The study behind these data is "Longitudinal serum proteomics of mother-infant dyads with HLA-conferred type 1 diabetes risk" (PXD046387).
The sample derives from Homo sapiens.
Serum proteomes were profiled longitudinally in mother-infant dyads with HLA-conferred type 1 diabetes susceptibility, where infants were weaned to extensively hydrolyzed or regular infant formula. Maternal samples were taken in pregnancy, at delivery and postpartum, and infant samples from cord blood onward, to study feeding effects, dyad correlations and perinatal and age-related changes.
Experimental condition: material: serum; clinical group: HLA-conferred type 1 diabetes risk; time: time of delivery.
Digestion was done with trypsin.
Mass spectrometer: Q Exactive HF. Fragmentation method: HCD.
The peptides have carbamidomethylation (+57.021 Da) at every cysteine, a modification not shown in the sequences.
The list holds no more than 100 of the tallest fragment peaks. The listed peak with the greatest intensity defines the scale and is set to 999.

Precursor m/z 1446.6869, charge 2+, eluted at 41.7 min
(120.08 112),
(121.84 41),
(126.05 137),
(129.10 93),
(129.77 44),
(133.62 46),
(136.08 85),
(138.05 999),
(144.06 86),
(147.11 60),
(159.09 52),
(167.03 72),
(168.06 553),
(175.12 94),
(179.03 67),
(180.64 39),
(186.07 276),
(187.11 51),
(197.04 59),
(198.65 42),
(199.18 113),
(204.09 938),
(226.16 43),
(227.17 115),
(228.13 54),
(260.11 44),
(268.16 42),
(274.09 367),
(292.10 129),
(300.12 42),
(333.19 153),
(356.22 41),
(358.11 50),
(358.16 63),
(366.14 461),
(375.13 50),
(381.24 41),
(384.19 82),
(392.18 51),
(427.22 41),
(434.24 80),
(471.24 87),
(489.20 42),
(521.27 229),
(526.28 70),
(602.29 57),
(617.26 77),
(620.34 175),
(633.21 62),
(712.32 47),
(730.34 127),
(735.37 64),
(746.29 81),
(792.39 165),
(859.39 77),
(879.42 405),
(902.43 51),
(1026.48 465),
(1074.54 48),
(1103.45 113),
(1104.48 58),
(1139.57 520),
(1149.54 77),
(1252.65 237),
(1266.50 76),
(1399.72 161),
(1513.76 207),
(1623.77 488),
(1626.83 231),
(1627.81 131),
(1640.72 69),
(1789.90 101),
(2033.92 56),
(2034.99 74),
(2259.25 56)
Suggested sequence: ILEDMQEEDYLNFILFSGDVSTWK
Confidence in the match: 99%
Molecular formula: C132H194N28O43S | Calculated mass: 2891.3575 Da | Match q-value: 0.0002 | From protein: Inter-alpha-trypsin inhibitor heavy chain H3 (ITIH3, Q06033) | Position in protein: 310-333 | Species: Homo sapiens | Precursor neutral mass: 2891.359 Da
Ion assignments:
1139.57  y10
1026.48  y9
879.42  y8
1252.65  y11
1626.83  y14
521.27  y4
1513.76  y13
620.34  y5
792.39  y7
1399.72  y12
333.19  y2
730.34  b6
227.17  b2
199.18  a2
1103.45  b9
120.08  immonium F
1789.90  y15
129.10  y1-H2O
471.24  b4
136.08  immonium Y
434.24  y3
859.39  b7
1266.50  b10
1640.72  b13
735.37  y6
358.16  internal-LED
147.11  y1
602.29  b5
228.13  internal-LN
159.09  immonium W
187.11  internal-VS
392.18  internal-DYL
375.13  internal-DMQ
712.32  b6-H2O
260.11  internal-MQ
489.20  internal-LEDM
356.22  b3